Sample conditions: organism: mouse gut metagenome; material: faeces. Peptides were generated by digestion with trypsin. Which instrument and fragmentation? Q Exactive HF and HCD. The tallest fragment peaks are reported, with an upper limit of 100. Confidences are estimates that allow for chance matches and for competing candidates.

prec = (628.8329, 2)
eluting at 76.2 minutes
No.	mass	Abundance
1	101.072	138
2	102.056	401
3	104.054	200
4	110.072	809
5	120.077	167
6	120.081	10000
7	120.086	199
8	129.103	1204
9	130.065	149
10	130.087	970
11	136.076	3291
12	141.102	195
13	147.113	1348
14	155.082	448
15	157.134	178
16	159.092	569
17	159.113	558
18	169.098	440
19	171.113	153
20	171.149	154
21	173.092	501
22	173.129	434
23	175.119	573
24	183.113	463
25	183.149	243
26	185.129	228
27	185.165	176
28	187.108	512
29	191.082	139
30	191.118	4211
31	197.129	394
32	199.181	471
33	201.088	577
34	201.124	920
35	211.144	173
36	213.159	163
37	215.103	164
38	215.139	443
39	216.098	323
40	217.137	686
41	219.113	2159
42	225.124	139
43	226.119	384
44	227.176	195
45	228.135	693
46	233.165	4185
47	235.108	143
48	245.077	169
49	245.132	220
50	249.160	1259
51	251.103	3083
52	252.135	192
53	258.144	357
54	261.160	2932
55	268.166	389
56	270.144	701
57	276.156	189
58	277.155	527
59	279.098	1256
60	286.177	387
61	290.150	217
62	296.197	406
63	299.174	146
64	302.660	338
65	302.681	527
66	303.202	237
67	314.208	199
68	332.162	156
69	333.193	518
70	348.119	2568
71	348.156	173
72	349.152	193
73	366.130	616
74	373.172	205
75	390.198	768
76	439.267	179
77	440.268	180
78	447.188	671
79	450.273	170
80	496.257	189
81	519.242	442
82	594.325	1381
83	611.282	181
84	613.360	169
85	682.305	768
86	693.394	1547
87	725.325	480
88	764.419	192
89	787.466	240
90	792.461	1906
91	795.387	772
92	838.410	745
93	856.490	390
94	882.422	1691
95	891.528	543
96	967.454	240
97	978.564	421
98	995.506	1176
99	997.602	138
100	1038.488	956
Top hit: DYSVVVGSFGVK [99%]
Elemental formula: C58H89N13O18 | Stretches of unproven order: D1-Y2, G7-S8, G10-V11
Ions assigned: [(120.081, "imm F"), (129.103, "y1-H2O"), (130.087, "y1-NH3"), (136.076, "imm Y"), (147.113, "y1"), (159.113, "internal SV-CO"), (169.098, "internal SV-H2O"), (187.108, "internal SV"), (235.108, "internal SF"), (251.103, "a2"), (279.098, "b2"), (286.177, "y3-NH3"), (303.202, "y3"), (348.119, "b3-H2O"), (349.152, "internal GSFG"), (366.130, "b3"), (447.188, "b4-H2O"), (450.273, "y4"), (594.325, "y6"), (693.394, "y7"), (792.461, "y8"), (891.528, "y9"), (978.564, "y10")]